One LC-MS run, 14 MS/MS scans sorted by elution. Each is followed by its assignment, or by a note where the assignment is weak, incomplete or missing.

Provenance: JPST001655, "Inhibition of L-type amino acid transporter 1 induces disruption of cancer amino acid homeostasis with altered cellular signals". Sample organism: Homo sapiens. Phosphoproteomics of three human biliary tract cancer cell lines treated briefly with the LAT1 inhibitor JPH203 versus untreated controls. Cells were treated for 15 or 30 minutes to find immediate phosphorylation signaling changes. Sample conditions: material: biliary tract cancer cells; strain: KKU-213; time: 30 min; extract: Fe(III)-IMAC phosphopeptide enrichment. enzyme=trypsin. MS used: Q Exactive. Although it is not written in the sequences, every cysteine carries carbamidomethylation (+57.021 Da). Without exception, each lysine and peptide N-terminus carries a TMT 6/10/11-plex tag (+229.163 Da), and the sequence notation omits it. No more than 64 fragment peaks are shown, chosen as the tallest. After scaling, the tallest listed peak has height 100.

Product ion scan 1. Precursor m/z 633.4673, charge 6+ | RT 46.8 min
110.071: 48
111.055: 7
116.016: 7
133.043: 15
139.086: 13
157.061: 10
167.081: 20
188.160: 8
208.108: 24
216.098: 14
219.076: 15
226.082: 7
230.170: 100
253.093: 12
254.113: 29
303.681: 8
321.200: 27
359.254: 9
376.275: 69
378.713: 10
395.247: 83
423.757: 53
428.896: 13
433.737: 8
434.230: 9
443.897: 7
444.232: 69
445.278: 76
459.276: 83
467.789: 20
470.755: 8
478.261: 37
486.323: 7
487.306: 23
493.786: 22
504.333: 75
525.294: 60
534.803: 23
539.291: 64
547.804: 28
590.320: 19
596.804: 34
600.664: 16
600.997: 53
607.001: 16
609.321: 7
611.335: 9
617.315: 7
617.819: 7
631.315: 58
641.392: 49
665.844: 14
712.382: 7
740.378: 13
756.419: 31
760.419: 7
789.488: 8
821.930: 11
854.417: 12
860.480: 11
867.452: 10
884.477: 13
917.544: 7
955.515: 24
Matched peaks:
mz,ion
110.071,imm H
133.043,imm C(cam)
216.098,int SQ
230.170,tag ion
253.093,int DH
321.200,y3^2
376.275,y1
378.713,y4^2
395.247,b3^2
423.757,b4^2
433.737,y5-H2O^2
434.230,y5-NH3^2
459.276,b5^2
478.261,y6^2
486.323,y2-H2O
487.306,y2-NH3
504.333,y2
534.803,y7^2
539.291,b6^2
590.320,y8-NH3^2
596.804,b7^2
631.315,b8-H3PO4^2
641.392,y3
756.419,y4
789.488,b3
867.452,y5-NH3
884.477,y5
917.544,b5
955.515,y6
Peptide matches: {"KSDGACDS[+79.9663]PSS[+79.9663]DKENSSQIAQDHQK": "35%", "KSDGACDS[+79.9663]PS[+79.9663]SDKENSSQIAQDHQK": "25%", "KSDGACDS[+79.9663]PSSDKENS[+79.9663]SQIAQDHQK": "20%", "KSDGACDS[+79.9663]PSSDKENSS[+79.9663]QIAQDHQK": "15%"}
Too few site-determining ions to place the modification firmly.

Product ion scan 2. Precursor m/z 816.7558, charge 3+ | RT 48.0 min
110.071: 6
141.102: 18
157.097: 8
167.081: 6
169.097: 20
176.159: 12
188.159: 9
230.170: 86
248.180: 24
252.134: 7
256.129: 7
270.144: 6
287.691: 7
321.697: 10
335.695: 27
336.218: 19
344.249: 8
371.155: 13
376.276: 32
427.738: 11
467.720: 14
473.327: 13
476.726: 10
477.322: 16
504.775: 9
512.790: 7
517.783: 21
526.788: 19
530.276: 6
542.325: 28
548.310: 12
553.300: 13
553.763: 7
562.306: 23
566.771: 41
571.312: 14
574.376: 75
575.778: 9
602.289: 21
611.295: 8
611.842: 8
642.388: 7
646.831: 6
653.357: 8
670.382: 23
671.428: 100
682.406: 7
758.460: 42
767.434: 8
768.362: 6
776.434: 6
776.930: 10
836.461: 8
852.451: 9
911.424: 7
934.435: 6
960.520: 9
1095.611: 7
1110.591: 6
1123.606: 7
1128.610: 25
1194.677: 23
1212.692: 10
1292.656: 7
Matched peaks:
mz,ion
141.102,int PA-CO
169.097,int PA
230.170,tag ion
252.134,int PTA-H2O
256.129,int PAS
270.144,int PTA
287.691,y3^2
335.695,b4-H3PO4^2
336.218,y4^2
371.155,int PASD
376.276,y1
427.738,b6-H3PO4^2
467.720,b6-H2O^2
476.726,b6^2
477.322,y2
526.788,b8-H3PO4^2
542.325,b3-H3PO4
553.300,int PSPTAV
562.306,b9-H3PO4^2
566.771,b8-H2O^2
574.376,y3
575.778,b8^2
602.289,b9-H2O^2
611.295,b9^2
611.842,b10-H3PO4^2
670.382,b4-H3PO4
671.428,y4
758.460,y5
767.434,b5-H3PO4
768.362,b4
934.435,b6-H2O
960.520,y7
1110.591,y9-H2O
1123.606,b9-H3PO4
1128.610,y9
Peptide matches: {"RSS[+79.9663]QPSPTAVPASDSPPTK": "50%", "RS[+79.9663]SQPSPTAVPASDSPPTK": "50%"}
Too few site-determining ions to place the modification firmly.

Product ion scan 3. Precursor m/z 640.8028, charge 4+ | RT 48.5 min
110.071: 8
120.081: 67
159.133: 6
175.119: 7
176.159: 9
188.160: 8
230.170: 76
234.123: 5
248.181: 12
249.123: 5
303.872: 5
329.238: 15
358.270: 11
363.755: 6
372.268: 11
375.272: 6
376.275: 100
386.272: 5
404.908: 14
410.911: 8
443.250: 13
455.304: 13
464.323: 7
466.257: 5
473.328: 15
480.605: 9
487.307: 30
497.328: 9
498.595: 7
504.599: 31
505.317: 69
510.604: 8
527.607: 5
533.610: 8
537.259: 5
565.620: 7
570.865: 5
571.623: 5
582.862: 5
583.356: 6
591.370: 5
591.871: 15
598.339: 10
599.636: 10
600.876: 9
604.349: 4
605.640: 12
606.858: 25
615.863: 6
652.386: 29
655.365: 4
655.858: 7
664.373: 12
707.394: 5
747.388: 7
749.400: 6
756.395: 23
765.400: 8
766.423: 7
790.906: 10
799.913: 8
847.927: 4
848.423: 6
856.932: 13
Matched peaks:
mz,ion
120.081,imm F
230.170,tag ion
363.755,b2-NH3^2
372.268,b2^2
376.275,y1
386.272,b1
455.304,b4-H3PO4^2
487.307,y2-H2O
505.317,y2
598.339,b6^2
606.858,b7-H3PO4^2
652.386,y3
664.373,b8-H3PO4^2
749.400,y4-NH3
765.400,b10-H3PO4^2
766.423,y4
Peptide matches: {"RKPS[+79.9663]TSDDSDS[+79.9663]NFEK": "80%", "RKPS[+79.9663]TSDDS[+79.9663]DSNFEK": "10%"}
Too few site-determining ions to place the modification firmly.

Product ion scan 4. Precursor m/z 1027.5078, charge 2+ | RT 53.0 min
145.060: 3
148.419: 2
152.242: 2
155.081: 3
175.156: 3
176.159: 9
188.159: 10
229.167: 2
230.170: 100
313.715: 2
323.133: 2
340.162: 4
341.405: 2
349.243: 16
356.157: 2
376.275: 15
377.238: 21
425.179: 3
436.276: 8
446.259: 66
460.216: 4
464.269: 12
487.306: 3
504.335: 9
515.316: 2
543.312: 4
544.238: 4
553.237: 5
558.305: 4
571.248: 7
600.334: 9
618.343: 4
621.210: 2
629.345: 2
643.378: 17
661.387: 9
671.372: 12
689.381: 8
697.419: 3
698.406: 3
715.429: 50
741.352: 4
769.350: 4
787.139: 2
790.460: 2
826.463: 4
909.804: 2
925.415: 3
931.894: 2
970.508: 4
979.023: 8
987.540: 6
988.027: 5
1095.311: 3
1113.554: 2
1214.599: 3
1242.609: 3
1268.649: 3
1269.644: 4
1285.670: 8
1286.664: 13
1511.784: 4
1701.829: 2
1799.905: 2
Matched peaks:
mz,ion
145.060,int GS
155.081,int PG
230.170,tag ion
340.162,int QPN
349.243,a1
356.157,int PGGSG
376.275,y1
377.238,b1
446.259,b2-H3PO4
487.306,y2-NH3
504.335,y2
543.312,b3-H3PO4
544.238,b2
600.334,b4-H3PO4
671.372,b5-H3PO4
697.419,y4-H2O
698.406,y4-NH3
715.429,y4
741.352,a5
769.350,b5
826.463,y5-NH3
970.508,y7-NH3
987.540,y7
1113.554,b11-H3PO4
1268.649,y11-NH3
1269.644,y11-NH3 13C
1285.670,y11
Peptide matches: {"FS[+79.9663]PGAPGGSGSQPNQK": "99%"}

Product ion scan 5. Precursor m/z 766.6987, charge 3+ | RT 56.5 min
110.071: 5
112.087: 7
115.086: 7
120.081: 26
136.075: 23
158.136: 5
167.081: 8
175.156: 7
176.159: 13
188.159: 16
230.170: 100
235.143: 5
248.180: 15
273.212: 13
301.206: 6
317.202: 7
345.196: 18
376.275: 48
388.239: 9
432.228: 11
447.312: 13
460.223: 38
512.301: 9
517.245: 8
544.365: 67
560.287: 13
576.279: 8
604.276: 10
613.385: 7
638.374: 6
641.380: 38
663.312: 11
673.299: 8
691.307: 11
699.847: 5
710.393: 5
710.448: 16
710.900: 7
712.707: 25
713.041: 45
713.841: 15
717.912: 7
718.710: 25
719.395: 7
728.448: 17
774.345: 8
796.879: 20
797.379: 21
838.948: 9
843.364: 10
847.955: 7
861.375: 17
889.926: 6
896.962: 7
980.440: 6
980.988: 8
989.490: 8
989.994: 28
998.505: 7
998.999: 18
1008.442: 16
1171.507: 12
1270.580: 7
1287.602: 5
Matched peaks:
mz,ion
112.087,imm R-NH3
120.081,imm F
136.075,imm Y
230.170,tag ion
317.202,a1
345.196,b1
376.275,y1
432.228,a2
447.312,y2
460.223,b2
517.245,b3
544.365,y3
576.279,a4
604.276,b4
613.385,y4-H3PO4
638.374,y9-H3PO4^2
663.312,a5
673.299,b5-H2O
691.307,b5
774.345,b6-CH4SO
861.375,b7-CH4SO
1008.442,b8-CH4SO
1171.507,b9-CH4SO
1270.580,b10-CH4SO
Peptide matches: {"DDGSSM[+15.9949]SFYVRPS[+79.9663]PAK": "50%", "DDGSSM[+15.9949]S[+79.9663]FYVRPSPAK": "35%", "DDGSSM[+15.9949]SFY[+79.9663]VRPSPAK": "5%"}
Too few site-determining ions to place the modification firmly.

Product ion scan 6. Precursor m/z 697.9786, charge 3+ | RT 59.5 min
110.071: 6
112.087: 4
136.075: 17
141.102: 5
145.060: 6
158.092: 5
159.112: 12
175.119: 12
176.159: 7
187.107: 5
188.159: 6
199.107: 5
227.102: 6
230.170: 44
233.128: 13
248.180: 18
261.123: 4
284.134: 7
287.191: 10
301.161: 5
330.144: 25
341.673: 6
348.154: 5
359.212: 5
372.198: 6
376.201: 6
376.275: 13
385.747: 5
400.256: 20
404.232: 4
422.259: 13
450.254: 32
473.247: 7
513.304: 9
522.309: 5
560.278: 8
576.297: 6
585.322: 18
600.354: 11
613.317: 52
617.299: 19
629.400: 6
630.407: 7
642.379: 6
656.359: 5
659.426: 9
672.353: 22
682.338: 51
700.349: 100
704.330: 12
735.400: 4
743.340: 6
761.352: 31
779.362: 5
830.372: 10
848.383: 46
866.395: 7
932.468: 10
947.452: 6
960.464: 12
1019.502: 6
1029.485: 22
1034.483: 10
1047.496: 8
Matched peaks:
mz,ion
112.087,imm R-NH3
136.075,imm Y
145.060,int SG
158.092,y1-NH3
159.112,int SV-CO
175.119,y1
187.107,int SV
230.170,tag ion
233.128,int PY-CO
261.123,int PY
287.191,b1
301.161,y3-H3PO4
330.144,int YSP-H2O
348.154,int YSP
372.198,y4-H3PO4
422.259,a2
450.254,b2
473.247,y5-H3PO4
560.278,y6-H3PO4
585.322,a3
613.317,b3
617.299,y7-H3PO4
672.353,a4
682.338,b4-H2O
700.349,b4
704.330,y8-H3PO4
761.352,y9-H3PO4
848.383,y10-H3PO4
932.468,a6
947.452,y11-H3PO4
960.464,b6
1019.502,a7
1029.485,b7-H2O
1034.483,y12-H3PO4
1047.496,b7
Peptide matches: {"GYYSPYSVSGSGSTAGS[+79.9663]R": "75%", "GYYSPYSVSGSGS[+79.9663]TAGSR": "20%"}
Too few site-determining ions to place the modification firmly.

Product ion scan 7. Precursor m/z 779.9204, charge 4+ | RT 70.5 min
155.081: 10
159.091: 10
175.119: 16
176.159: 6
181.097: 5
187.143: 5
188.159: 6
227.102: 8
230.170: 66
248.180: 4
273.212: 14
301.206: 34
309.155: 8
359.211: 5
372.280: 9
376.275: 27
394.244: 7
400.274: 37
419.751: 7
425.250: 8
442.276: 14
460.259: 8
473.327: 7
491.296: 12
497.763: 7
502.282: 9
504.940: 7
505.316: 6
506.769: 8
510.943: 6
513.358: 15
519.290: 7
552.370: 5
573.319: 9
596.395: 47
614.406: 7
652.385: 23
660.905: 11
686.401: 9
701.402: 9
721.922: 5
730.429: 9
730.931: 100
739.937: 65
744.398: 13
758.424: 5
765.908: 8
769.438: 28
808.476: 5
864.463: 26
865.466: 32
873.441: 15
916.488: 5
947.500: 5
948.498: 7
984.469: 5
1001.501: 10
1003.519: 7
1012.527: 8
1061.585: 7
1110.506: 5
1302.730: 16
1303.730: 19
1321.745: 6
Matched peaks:
mz,ion
175.119,y1
230.170,tag ion
273.212,a1
301.206,b1
425.250,y4-NH3
442.276,y4
502.282,b3
552.370,int PPK
573.319,b4
660.905,b9-H3PO4^2
686.401,b5
744.398,y7
758.424,b10^2
769.438,b6-H3PO4
873.441,y8
984.469,y9-NH3
1001.501,y9
Peptide matches: {"ANSALT[+79.9663]PPKPESGLTLQESNTPGLR": "90%"}

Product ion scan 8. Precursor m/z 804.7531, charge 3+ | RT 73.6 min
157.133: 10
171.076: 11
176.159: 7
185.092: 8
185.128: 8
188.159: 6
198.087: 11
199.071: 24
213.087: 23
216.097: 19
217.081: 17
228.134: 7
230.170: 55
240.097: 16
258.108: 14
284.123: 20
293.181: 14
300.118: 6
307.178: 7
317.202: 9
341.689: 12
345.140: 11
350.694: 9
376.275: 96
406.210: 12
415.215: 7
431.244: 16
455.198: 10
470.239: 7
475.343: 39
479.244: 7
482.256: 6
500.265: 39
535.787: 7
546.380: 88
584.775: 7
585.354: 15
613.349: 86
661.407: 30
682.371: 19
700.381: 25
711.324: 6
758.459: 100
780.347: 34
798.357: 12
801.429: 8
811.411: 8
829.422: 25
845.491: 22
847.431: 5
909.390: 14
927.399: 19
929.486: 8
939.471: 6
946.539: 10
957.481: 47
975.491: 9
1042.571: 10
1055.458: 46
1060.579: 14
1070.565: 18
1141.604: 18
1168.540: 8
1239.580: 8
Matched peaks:
mz,ion
157.133,int LA-CO
185.092,int SP
185.128,int LA
198.087,int NT-H2O
199.071,int SE-H2O
213.087,int PD
216.097,int NT
217.081,int SE
228.134,int IN
230.170,tag ion
240.097,int EQ-H2O
258.108,int EQ
284.123,int PDA
300.118,int SPD
317.202,b1
345.140,int SEQ
376.275,y1
431.244,b2
475.343,y2
500.265,b3-H3PO4
546.380,y3
613.349,b4-H3PO4
661.407,y4
700.381,b5-H3PO4
711.324,b4
758.459,y5
780.347,b5-H2O
798.357,b5
829.422,b6-H3PO4
845.491,y6
909.390,b6-H2O
927.399,b6
946.539,y7
957.481,b7-H3PO4
1042.571,y8-H2O
1055.458,b7
1060.579,y8
1070.565,b8-H3PO4
1141.604,b9-H3PO4
1168.540,b8
1239.580,b9
Peptide matches: {"SNS[+79.9663]LSEQLAINTSPDAVK": "99%"}

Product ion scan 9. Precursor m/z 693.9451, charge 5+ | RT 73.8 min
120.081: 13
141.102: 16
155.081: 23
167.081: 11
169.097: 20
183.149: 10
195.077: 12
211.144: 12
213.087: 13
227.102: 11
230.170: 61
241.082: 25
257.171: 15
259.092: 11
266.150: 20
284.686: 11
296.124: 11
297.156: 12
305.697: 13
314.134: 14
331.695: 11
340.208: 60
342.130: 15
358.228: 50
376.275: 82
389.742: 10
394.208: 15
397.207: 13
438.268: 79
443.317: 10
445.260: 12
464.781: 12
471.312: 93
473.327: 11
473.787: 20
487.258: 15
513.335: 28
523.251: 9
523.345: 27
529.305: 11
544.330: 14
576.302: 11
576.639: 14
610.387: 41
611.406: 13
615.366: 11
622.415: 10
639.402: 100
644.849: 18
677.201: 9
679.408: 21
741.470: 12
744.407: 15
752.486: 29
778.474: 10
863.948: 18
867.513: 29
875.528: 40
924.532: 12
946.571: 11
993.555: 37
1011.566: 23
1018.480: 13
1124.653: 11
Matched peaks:
mz,ion
141.102,int PA-CO
155.081,int GP
169.097,int PA
183.149,int LP-CO
211.144,int LP
227.102,int PE
230.170,tag ion
241.082,int EE-H2O
257.171,y2^2
259.092,int EE
266.150,int PPA
296.124,int PES-H2O
297.156,int PAQ
305.697,y3^2
314.134,int PES
340.208,y4-H3PO4^2
358.228,b1
376.275,y1
389.742,y5-H3PO4^2
394.208,int PPAQ
397.207,int PALD
438.268,y6-H3PO4^2
443.317,a2
471.312,b2
473.787,y7-H3PO4^2
487.258,y6^2
513.335,y2
523.251,int PPAQE
610.387,y3
611.406,a4
639.402,b4
679.408,y4-H3PO4
752.486,b5
778.474,y5-H3PO4
863.948,y14-H3PO4^2
867.513,b6
875.528,y6-H3PO4
924.532,b7
946.571,y7-H3PO4
993.555,b8-H2O
1011.566,b8
1124.653,b9
Peptide matches: {"QLPALDGSLM[+15.9949]GPESPPAQEEEAPVS[+79.9663]PHK": "99%"}

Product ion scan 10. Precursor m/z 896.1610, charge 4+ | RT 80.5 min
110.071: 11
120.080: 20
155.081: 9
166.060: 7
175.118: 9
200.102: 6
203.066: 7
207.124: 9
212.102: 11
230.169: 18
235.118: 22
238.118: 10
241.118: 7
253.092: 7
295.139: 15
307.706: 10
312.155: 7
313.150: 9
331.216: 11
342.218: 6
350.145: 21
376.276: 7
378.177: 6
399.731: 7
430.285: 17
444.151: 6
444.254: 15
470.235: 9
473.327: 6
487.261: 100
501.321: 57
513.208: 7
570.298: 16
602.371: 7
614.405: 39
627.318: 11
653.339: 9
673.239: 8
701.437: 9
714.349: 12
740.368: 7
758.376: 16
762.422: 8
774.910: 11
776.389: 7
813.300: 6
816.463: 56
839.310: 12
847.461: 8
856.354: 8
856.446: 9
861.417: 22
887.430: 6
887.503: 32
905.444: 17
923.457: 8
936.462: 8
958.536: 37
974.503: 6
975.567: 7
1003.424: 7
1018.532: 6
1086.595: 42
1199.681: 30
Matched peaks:
mz,ion
110.071,imm H
120.080,imm F
155.081,int PG
175.118,y1
200.102,int AQ
203.066,int SD
207.124,int PH-CO
212.102,int PGG
230.169,tag ion
235.118,int PH
253.092,int HD
313.150,int PGGT
331.216,b1
350.145,int PHD
430.285,b2
470.235,y5-NH3
473.327,a3
487.261,y5
501.321,b3
513.208,int PHDY
570.298,y6-H3PO4
614.405,b4
673.239,int PHDYC
701.437,b5
758.376,y8-H3PO4
774.910,b13^2
816.463,b6
856.354,y8
856.446,b14^2
887.503,b7
905.444,y9-H3PO4
936.462,b15^2
958.536,b8
1003.424,y9
1018.532,y10-H3PO4
1086.595,b9
1199.681,b10
Peptide matches: {"TVAISDAAQLPHDYCTT[+79.9663]PGGTLFSTT[+79.9663]PGGTR": "60%", "TVAISDAAQLPHDYCTTPGGT[+79.9663]LFSTT[+79.9663]PGGTR": "20%", "TVAISDAAQLPHDYCT[+79.9663]TPGGTLFSTT[+79.9663]PGGTR": "10%"}
Too few site-determining ions to place the modification firmly.

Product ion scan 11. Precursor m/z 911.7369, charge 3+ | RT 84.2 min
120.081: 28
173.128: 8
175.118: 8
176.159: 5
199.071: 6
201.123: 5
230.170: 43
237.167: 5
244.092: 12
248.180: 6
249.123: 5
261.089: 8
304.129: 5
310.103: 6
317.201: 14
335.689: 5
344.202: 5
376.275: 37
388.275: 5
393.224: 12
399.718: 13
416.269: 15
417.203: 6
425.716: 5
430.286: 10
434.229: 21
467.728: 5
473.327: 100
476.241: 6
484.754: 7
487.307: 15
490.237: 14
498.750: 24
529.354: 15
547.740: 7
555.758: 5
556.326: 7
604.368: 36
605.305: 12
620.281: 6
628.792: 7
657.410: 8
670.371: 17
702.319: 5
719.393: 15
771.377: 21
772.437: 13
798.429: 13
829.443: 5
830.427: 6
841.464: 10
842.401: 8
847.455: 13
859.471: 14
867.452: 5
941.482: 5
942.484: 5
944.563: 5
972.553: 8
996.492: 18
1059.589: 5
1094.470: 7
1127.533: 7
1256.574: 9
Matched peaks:
mz,ion
120.081,imm F
173.128,int SL-CO
201.123,int SL
230.170,tag ion
237.167,y2^2
244.092,int QD
261.089,int EM
317.201,b1
376.275,y1
388.275,a2
416.269,b2
473.327,y2
487.307,b3
556.326,b4-H3PO4
604.368,y3
670.371,b5-H3PO4
719.393,y4
771.377,y11^2
798.429,b6-H3PO4
829.443,y5-H2O
830.427,y5-NH3
847.455,y5
1094.470,b8-H3PO4
Peptide matches: {"SVAS[+79.9663]NQS[+79.9663]EMEFSSLQDMPK": "95%"}

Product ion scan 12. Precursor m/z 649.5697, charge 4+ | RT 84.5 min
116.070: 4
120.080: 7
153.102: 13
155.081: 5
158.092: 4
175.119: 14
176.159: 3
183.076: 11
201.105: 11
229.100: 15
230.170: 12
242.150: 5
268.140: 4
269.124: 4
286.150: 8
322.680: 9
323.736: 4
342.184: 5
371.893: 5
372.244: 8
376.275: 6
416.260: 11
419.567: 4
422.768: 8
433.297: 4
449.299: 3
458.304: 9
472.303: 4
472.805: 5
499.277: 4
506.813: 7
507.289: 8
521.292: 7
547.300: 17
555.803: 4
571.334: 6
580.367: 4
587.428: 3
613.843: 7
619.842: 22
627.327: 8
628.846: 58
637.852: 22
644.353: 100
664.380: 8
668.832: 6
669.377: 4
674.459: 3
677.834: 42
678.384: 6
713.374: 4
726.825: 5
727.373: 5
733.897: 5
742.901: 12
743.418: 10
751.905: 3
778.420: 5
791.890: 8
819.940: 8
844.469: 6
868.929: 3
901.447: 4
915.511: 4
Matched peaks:
mz,ion
158.092,y1-NH3
175.119,y1
201.105,int PM-CO
229.100,int PM
230.170,tag ion
242.150,int LQ
286.150,y2-NH3
322.680,y5^2
342.184,int PML
372.244,b3-H3PO4^2
416.260,y3
422.768,b4-H3PO4^2
472.303,b5-H3PO4^2
521.292,b5^2
547.300,y4
555.803,b6-H3PO4^2
587.428,b1
627.327,y5-NH3
644.353,y5
674.459,b2
677.834,b8-H3PO4^2
726.825,b8^2
727.373,b9-H3PO4^2
743.418,y6
791.890,b10-H3PO4^2
844.469,y7
915.511,y8
Peptide matches: {"KSS[+79.9663]TVS[+79.9663]EDVEATVPMLQR": "80%", "KS[+79.9663]STVS[+79.9663]EDVEATVPMLQR": "10%"}
Too few site-determining ions to place the modification firmly.

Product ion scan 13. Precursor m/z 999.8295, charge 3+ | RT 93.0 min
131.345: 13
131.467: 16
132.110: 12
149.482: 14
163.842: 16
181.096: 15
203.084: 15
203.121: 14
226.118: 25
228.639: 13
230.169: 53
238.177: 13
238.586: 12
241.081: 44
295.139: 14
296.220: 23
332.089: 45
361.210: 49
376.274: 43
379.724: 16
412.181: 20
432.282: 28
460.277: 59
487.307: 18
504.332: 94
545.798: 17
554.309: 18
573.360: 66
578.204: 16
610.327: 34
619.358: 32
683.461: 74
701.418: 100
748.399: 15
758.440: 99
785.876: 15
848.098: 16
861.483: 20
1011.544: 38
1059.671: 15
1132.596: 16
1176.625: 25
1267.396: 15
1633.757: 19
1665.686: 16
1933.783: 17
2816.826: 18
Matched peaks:
mz,ion
203.084,int AM
226.118,int PQ
230.169,tag ion
361.210,b1
376.274,y1
412.181,int PQGE
432.282,a2
460.277,b2
487.307,y2-NH3
504.332,y2
573.360,b3
619.358,y3
701.418,b4
748.399,y4
758.440,b5
861.483,y5
1011.544,b8-H3PO4
1176.625,y8
Peptide matches: {"MVIQGPSS[+79.9663]PQGEAMVTDVLEDQK": "75%", "MVIQGPS[+79.9663]SPQGEAMVTDVLEDQK": "25%"}
Too few site-determining ions to place the modification firmly.

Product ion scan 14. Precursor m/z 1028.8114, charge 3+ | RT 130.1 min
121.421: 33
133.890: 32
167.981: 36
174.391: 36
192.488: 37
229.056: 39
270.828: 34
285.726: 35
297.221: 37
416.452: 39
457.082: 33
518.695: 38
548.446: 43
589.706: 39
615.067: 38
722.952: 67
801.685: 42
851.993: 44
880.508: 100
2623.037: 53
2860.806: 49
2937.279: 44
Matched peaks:
mz,ion
722.952,b6^2
851.993,b8^2
880.508,b9^2
Peptide matches: {"KLEKEEEEGISQES[+79.9663]S[+79.9663]EEEQ": "25%", "KLEKEEEEGIS[+79.9663]QESS[+79.9663]EEEQ": "20%", "KLEKEEEEGIS[+79.9663]QES[+79.9663]SEEEQ": "15%"}
Too few site-determining ions to place the modification firmly.